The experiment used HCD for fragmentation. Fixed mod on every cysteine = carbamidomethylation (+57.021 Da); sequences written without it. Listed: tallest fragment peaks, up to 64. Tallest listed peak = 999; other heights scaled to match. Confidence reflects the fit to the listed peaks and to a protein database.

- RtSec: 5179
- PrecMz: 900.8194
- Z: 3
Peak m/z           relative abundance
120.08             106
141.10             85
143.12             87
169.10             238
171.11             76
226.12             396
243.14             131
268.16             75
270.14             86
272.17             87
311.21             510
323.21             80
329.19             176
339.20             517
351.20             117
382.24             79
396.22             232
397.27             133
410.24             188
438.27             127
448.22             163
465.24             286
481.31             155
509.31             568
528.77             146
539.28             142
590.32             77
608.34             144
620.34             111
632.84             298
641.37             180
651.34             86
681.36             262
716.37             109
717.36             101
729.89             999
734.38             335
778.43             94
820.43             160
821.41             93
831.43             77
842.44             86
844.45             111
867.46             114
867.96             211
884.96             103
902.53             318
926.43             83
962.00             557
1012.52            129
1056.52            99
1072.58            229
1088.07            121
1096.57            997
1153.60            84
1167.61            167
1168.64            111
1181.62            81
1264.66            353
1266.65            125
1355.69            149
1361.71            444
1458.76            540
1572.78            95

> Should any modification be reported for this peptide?
No modifications to list.

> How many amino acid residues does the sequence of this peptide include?
28 residues in total.

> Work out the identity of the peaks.
- 329.19: y3 +PGR
- 641.37: y6 +PSK
- 842.44: y8 +SN
- 1167.61: y11 +PEV
- 1264.66: y12 +P
- 632.84: y12^2
- 1361.71: y13 +P
- 681.36: y13^2
- 1458.76: y14 +P
- 729.89: y14^2
- 884.96: y17^2 +PVN
- 962.00: y19^2 +PG
- 1012.52: y20^2 +T
- 1096.57: y22^2 +PA
- 1181.62: y24^2 +GI
- 171.11: b2 +VA
- 268.16: b3 +P
- 339.20: b4 +A
- 396.22: b5 +G
- 509.31: b6 +I
- 1088.07: y22-17^2
- 143.12: a2
- 311.21: a4
- 481.31: a6
- 141.10: internal-AP-28
- 169.10: internal-AP
- 226.12: internal-PAG
- 270.14: internal-PAT
- 351.20: internal-PGPV
- 410.24: internal-PSKP
- 465.24: internal-PGPVN

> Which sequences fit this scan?
VAPAGIPATPGPVNPPPPEVSNPSKPGR (prob. 0.99)

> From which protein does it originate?
Bromodomain-containing protein 3 (BRD3, Q15059), residues 7 to 34.

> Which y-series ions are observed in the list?
y3, y6, y8, y11, y12, y13, y14, y17, y19, y20, y22 and y24.

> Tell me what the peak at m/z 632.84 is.
m/z 632.84 = y12^2; the last 12 residues (PPEVSNPSKPGR), charge 2+.

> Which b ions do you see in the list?
b2, b3, b4, b5 and b6.